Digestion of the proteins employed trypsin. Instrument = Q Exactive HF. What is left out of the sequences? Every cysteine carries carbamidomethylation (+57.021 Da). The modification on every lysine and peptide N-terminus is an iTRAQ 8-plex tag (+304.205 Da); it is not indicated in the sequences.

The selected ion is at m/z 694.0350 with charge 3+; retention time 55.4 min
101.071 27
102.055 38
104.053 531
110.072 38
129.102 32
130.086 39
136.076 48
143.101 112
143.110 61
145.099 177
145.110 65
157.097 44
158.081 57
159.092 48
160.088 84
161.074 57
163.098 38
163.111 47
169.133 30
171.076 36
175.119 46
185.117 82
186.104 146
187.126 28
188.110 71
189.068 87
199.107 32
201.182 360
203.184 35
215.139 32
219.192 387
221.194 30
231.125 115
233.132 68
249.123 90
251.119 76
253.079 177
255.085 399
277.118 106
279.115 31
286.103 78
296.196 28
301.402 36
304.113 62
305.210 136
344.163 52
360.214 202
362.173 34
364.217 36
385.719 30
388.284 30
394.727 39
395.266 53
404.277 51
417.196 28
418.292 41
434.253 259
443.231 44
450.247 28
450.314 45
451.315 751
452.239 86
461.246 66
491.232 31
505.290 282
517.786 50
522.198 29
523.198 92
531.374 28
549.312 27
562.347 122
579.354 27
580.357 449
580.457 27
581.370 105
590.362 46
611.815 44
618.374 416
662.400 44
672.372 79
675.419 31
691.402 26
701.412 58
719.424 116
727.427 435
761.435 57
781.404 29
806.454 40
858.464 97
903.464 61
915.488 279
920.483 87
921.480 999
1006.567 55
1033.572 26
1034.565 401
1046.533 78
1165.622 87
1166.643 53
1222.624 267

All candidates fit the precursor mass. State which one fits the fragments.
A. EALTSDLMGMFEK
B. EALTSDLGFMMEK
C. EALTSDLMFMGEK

Best fit: A
Matched b and y ion counts: 15 for A, 10 for B and 12 for C.

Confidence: near certain
Fragment annotation:
| m/z | ion |
|---|---|
| 451.32 | y1 |
| 580.36 | y2 |
| 727.43 | y3 |
| 364.22 | y3^2+ |
| 858.46 | y4 |
| 915.49 | y5 |
| 1046.53 | y6 |
| 434.25 | b1 |
| 505.29 | b2 |
| 618.37 | b3 |
| 719.42 | b4 |
| 806.45 | b5 |
| 921.48 | b6 |
| 1034.57 | b7 |
| 1222.62 | b9 |
| 562.35 | y2-18 |
| 701.41 | b4-18 |
| 903.46 | b6-18 |
| 1006.57 | a7 |
| 161.07 | int. MG-28 |
| 189.07 | int. MG |
| 215.14 | int. LT |
| 249.12 | int. FE-28 |
| 251.12 | int. MF-28 |
| 277.12 | int. FE |
| 279.12 | int. MF |
| 286.10 | int. TSD-18 |
| 304.11 | int. TSD |
| 417.20 | int. LTSD |
| 102.06 | Imm-E |
| 104.05 | Imm-M |
| 305.21 | cleaved tag |